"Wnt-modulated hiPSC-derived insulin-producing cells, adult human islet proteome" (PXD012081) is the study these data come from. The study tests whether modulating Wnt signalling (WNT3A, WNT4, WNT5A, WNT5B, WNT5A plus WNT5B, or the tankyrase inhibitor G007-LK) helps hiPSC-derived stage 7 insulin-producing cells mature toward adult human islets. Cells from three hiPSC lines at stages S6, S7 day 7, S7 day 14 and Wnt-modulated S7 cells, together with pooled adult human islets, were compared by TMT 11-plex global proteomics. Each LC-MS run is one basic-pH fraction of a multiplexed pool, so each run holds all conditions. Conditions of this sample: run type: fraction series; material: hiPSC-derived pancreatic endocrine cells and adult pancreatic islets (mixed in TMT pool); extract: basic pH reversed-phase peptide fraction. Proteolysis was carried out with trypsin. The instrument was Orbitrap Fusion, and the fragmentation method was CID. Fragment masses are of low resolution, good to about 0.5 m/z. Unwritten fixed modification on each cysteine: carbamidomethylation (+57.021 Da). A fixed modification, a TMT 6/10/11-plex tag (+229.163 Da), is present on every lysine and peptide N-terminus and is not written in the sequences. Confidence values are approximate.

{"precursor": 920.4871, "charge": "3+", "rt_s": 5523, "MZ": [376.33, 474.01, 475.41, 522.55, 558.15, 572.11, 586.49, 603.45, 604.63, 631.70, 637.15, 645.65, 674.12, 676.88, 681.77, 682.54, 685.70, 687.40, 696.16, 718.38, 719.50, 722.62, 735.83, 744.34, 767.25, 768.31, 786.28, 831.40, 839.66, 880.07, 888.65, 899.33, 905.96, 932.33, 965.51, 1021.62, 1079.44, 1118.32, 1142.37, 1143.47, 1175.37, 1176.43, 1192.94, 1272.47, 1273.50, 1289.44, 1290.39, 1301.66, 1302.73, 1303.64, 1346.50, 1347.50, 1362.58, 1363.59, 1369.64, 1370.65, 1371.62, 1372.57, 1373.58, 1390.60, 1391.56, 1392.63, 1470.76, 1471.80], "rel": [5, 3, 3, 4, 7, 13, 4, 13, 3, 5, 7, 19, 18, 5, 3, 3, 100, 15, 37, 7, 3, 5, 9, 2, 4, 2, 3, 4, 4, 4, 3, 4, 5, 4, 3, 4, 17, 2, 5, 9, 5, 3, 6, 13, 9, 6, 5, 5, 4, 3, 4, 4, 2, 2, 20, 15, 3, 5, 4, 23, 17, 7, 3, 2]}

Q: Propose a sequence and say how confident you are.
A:
#1 AAREECPVFTPPGGETLDQVK (99%)

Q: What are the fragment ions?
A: y1 at 376.33, y2 at 475.41, y3 at 603.45, y4 at 718.38, y5 at 831.40, y6 at 932.33, y11 at 1369.64, y11²⁺ at 685.70, y12 at 1470.76, b5 at 786.28, b8 at 1142.37, b8²⁺ at 572.11, b9 at 1289.44, b9²⁺ at 645.65, b10 at 1390.60, b10²⁺ at 696.16, b11²⁺ at 744.34, b17²⁺ at 1021.62, b18²⁺ at 1079.44, b19²⁺ at 1143.47, b10-H2O at 1372.57, y10 or b9-NH3 at 1272.47, y3 iso1 at 604.63, y4 iso1 at 719.50, b9 iso1 at 1290.39, y11 iso1 at 1370.65, b10-H2O iso1 at 1373.58, b10 iso1 at 1391.56, y12 iso1 at 1471.80

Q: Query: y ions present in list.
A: y1, y2, y3, y4, y5, y6, y11 and y12.

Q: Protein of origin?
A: Fructose-2,6-bisphosphatase TIGAR (TIGAR, Q9NQ88), residues 109 to 129.